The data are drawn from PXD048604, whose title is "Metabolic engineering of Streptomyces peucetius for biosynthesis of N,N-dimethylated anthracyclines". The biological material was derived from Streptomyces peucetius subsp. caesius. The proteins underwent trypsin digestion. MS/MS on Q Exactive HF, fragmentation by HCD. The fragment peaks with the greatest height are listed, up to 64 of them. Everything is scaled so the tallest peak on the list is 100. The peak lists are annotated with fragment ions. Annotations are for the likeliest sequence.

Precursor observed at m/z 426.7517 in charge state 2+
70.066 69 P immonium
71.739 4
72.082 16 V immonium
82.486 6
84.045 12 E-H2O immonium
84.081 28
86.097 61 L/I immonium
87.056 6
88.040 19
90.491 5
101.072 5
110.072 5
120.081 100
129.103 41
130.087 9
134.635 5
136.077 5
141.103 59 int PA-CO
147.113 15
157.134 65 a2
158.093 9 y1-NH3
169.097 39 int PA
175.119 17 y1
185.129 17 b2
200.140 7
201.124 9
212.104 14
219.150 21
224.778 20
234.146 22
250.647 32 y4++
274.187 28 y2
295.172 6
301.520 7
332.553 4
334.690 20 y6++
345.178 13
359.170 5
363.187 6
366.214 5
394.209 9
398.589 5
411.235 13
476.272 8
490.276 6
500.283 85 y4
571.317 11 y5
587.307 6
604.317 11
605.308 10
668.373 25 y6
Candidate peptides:
1. ALPAPEVR [0.98]
PTMs: none | Calculated mass: 851.4865 Da | Explained intensity: 55% | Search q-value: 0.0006